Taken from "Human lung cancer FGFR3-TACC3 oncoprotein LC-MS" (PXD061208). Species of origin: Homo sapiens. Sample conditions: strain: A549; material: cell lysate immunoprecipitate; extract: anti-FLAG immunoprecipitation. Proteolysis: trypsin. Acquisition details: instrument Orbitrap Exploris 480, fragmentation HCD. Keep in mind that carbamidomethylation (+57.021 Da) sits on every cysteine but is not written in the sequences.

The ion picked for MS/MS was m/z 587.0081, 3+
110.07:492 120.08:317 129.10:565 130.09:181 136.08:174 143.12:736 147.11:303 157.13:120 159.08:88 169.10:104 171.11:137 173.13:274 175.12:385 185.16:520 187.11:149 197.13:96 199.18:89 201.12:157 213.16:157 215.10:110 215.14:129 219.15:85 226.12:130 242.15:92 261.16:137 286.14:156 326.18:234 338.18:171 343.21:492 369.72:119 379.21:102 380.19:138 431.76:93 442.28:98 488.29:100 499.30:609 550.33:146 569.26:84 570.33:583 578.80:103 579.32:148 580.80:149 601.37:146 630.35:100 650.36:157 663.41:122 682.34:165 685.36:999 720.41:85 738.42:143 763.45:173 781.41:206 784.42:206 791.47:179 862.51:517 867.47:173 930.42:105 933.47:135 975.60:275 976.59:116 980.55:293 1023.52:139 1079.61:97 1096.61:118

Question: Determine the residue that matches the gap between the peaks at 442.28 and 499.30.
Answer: Gap of 57.02 observed, consistent with residue mass 57.02 for glycine (G).

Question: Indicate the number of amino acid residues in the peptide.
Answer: Residues: 17.

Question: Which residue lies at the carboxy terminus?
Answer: It is arginine (R).

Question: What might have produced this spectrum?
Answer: LVSLHIQALVDAGVPAR 0.99

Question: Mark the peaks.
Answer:
mz,ion
110.07,immonium H
169.10,internal PA
173.13,internal SL-CO
175.12,y1
185.16,a2
187.11,internal VS
197.13,internal VP
201.12,internal SL
213.16,b2
215.10,internal VD
242.15,internal IQ
286.14,internal VDA
326.18,y3-NH3
338.18,internal SLH
343.21,y3
379.21,internal HIQ
431.76,b8(2+)
442.28,y4
499.30,y5
550.33,b5
570.33,y6
663.41,b6
685.36,y7
784.42,y8
791.47,b7
862.51,b8
975.60,b9
1096.61,y11